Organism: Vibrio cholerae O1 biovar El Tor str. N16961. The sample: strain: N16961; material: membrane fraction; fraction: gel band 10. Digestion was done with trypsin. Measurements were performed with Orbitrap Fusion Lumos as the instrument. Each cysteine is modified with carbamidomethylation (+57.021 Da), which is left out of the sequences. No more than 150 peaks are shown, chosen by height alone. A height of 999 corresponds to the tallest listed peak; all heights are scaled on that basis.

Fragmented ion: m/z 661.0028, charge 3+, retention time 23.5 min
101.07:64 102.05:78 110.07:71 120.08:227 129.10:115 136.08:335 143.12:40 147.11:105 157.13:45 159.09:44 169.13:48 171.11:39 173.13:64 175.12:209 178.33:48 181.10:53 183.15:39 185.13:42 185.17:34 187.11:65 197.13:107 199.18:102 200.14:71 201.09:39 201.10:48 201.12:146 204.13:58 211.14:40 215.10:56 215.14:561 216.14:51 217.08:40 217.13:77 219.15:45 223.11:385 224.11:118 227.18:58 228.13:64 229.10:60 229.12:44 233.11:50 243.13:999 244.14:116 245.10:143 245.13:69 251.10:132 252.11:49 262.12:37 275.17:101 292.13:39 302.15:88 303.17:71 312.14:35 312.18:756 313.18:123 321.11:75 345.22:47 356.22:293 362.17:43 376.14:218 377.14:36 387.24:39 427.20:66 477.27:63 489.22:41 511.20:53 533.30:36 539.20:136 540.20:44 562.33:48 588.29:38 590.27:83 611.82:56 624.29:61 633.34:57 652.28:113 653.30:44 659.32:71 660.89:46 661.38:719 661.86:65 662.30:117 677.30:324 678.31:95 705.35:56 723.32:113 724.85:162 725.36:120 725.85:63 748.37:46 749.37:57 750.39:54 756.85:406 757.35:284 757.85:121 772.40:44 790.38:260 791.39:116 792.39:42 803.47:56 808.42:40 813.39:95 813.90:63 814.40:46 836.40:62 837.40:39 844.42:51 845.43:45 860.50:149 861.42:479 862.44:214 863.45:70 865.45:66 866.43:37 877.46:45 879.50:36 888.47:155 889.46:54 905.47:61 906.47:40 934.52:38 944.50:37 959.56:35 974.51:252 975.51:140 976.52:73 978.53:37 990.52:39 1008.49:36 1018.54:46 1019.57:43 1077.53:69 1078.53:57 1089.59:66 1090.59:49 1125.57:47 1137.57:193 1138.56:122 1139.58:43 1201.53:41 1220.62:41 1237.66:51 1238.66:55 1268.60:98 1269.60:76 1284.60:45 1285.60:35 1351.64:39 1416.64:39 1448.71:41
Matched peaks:
175.12  y1
312.18  y2
427.20  y3
590.27  y4
677.30  y5
790.38  y6
861.42  y7
974.51  y8
1137.57  y9
1268.60  y10
756.85  y12++
813.39  y13++
243.13  b2
356.22  b3
1351.64  y11-CH4SO
1448.71  y12-CH4SO
724.85  y12-CH4SO++
215.14  a2
157.13  int LA-CO
173.13  int LS-CO
183.15  int LP-CO
185.13  int LA
199.18  int IL-CO
201.12  int LS
211.14  int LP
223.11  int SY-CO
227.18  int IL
245.10  int PM(ox)
251.10  int SY
376.14  int PM(ox)M
489.22  int LPM(ox)M
539.20  int PM(ox)MY
723.32  int PM(ox)MYLA
102.05  E immonium
110.07  H immonium
136.08  Y immonium
216.14  a2 M+1
224.11  int SY-CO M+1
244.14  b2 M+1
252.11  int SY M+1
313.18  y2 M+1
377.14  int PM(ox)M M+1
540.20  int PM(ox)MY M+1
678.31  y5 M+1
725.36  y12-CH4SO++ M+1
725.85  y12-CH4SO++ M+2
757.35  y12++ M+1
757.85  y12++ M+2
975.51  y8 M+1
1138.56  y9 M+1
1269.60  y10 M+1
Peptide: IEILPM(ox)MYLALSYDHR (possible, 50%); alternatively IEILPMM(ox)YLALSYDHR (possible, 45%)
The site of the modification is ambiguous.
Protein's organism: Vibrio cholerae
Measured neutral mass: 1979.987 Da